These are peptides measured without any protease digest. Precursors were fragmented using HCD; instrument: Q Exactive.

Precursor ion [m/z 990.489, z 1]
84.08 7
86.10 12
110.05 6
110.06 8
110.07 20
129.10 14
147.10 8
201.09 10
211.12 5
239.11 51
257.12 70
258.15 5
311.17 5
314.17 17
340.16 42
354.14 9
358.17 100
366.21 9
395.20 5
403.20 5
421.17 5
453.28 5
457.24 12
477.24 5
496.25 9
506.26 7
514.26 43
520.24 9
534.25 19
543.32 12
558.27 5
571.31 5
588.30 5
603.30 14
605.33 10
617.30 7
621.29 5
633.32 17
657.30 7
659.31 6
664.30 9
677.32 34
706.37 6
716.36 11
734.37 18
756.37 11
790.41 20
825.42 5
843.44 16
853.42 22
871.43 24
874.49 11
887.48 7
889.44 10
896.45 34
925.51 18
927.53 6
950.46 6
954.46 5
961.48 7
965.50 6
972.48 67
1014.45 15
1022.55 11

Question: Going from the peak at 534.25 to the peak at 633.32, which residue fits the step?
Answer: The interval measures 99.07 and matches valine (V), residue mass 99.07.

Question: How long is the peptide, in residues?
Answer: It contains 9 residues.

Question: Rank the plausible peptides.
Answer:
1. AEIYGVTHT (confidence 99%)

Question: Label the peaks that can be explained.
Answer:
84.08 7 ?
86.10 12 imm. L/I
110.05 6 ?
110.06 8 ?
110.07 20 imm. H
129.10 14 ?
147.10 8 ?
201.09 10 b2
211.12 5 ?
239.11 51 y2-H2O
257.12 70 y2
258.15 5 int(GVT)
311.17 5 ?
314.17 17 b3
340.16 42 y3-H2O
354.14 9 ?
358.17 100 y3
366.21 9 ?
395.20 5 int(GVTH)
403.20 5 ?
421.17 5 ?
453.28 5 ?
457.24 12 y4
477.24 5 b4
496.25 9 y5-H2O
506.26 7 a5
514.26 43 y5
520.24 9 ?
534.25 19 b5
543.32 12 ?
558.27 5 ?
571.31 5 ?
588.30 5 ?
603.30 14 ?
605.33 10 a6
617.30 7 ?
621.29 5 ?
633.32 17 b6
657.30 7 ?
659.31 6 y6-H2O
664.30 9 ?
677.32 34 y6
706.37 6 a7
716.36 11 b7-H2O
734.37 18 b7
756.37 11 ?
790.41 20 y7
825.42 5 ?
843.44 16 a8
853.42 22 b8-H2O
871.43 24 b8
874.49 11 ?
887.48 7 ?
889.44 10 ?
896.45 34 ?
925.51 18 ?
927.53 6 ?
950.46 6 ?
954.46 5 ?
961.48 7 ?
965.50 6 ?
972.48 67 precursor-H2O
1014.45 15 ?
1022.55 11 ?

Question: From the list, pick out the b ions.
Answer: b2, b3, b4, b5, b6, b7 and b8.

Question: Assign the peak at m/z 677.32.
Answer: mz=677.32; ion=y6; description=the last 6 residues (YGVTHT), charge 1+

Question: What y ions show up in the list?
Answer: y2, y3, y4, y5, y6 and y7.

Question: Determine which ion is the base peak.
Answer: The peak at m/z 358.17 is assigned to y3, which represents the last 3 residues (THT), charge 1+.